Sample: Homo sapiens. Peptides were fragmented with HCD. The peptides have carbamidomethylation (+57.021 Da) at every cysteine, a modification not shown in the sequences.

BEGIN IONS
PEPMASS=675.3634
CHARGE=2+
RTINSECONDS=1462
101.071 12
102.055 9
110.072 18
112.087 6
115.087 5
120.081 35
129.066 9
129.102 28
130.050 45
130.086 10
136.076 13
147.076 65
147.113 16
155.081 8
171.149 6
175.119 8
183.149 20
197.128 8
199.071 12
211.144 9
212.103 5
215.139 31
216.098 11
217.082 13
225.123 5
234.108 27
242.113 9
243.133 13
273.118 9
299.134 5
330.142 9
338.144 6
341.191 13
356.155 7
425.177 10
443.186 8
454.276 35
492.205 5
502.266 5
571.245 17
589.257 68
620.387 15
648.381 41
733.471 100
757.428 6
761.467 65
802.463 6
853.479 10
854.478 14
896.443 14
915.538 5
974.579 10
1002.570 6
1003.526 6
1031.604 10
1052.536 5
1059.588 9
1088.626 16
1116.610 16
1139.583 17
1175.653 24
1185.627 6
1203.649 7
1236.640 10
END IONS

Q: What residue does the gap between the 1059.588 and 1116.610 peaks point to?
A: The gap amounts to 57.022; the matching residue is glycine (G) at residue mass 57.021.

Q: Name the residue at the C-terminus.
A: Glutamine, symbol Q.

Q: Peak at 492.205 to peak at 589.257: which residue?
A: A difference of 97.052 is observed; it matches proline (P), residue mass 97.053.

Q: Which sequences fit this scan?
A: LPSRPPLPGSGGSQ (confidence 0.99)

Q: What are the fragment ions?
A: y1 +Q = 147.076 | y2 +S = 234.108 | y6 = 492.205 | y7 +P = 589.257 | y10 +PPL = 896.443 | y11 +R = 1052.536 | y12 +S = 1139.583 | y13 +P = 1236.640 | b2 +LP = 211.144 | b4 +SR = 454.276 | b6 +PP = 648.381 | b7 +L = 761.467 | b9 +PG = 915.538 | b10 +S = 1002.570 | b11 +G = 1059.588 | b12 +G = 1116.610 | b13 +S = 1203.649 | y1-H2O = 129.066 | y1-NH3 = 130.050 | y2-H2O = 216.098 | y2-NH3 = 217.082 | y3-H2O = 273.118 | y4-H2O = 330.142 | y7-H2O = 571.245 | b13-H2O = 1185.627 | a2 = 183.149 | a6 = 620.387 | a7 = 733.471 | a10 = 974.579 | a11 = 1031.604 | a12 = 1088.626 | a13 = 1175.653 | internal PG = 155.081 | internal PGS = 242.113 | internal PGSG = 299.134 | internal PSR = 341.191 | internal PGSGG = 356.155 | internal PGSGGS = 443.186 | immonium Q = 101.071 | immonium R-NH3 = 112.087

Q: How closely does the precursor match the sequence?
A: Calculation gives m/z 675.3622, hence an error of +1.7 ppm.

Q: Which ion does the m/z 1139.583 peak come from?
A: m/z 1139.583 is y12: the last 12 residues (SRPPLPGSGGSQ), charge 1+.

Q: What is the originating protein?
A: Protein phosphatase methylesterase 1 (PPME1, Q9Y570), residues 13 to 26.